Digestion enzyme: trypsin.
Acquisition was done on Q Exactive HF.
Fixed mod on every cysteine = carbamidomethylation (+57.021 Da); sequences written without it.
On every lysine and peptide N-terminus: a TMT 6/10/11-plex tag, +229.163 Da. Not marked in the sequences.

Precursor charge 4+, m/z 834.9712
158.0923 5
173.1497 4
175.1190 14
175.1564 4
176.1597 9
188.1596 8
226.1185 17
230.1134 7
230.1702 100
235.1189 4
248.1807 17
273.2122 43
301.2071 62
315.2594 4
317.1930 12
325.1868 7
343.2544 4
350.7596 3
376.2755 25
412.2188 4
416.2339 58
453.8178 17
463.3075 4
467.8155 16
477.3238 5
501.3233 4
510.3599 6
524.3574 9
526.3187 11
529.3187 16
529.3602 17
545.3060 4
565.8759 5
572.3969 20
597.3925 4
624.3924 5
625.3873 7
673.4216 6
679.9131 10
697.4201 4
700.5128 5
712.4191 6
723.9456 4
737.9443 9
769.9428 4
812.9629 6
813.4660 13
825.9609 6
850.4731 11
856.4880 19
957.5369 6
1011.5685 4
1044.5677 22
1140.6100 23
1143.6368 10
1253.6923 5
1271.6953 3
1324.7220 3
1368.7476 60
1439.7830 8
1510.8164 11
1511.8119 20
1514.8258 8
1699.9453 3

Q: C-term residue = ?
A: Residue: lysine (K).

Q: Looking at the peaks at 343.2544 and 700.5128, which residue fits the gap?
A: A difference of 357.2584 is observed; it matches lysine (K) with a TMT 6/10/11-plex tag, residue mass 357.2579.

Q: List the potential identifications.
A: IKPHLM(+15.99)SQEVPEDWDKQPVK (fairly confident)

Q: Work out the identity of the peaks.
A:
| m/z | ion |
|---|---|
| 230.1702 | whole tag |
| 315.2594 | a1 |
| 343.2544 | b1 |
| 350.7596 | b2^2 |
| 376.2755 | y1 |
| 467.8155 | b4^2 |
| 524.3574 | b5^2 |
| 529.3602 | y5^2 |
| 572.3969 | y3 |
| 679.9131 | y7^2 |
| 700.5128 | b2 |
| 769.9428 | b9^2 |
| 850.4731 | y10^2 |
| 1699.9453 | y10 |
Likely interfering peptide: APQVSTPTLVEAAR (2+), giving y1 175.1190, y3 317.1930, b3 526.3187, y5 545.3060, b4 625.3873, b5 712.4191, b6 813.4660, y8 856.4880, y9 957.5369, b8 1011.5685, y10 1044.5677, y11 1143.6368, y12 1271.6953, y13 1368.7476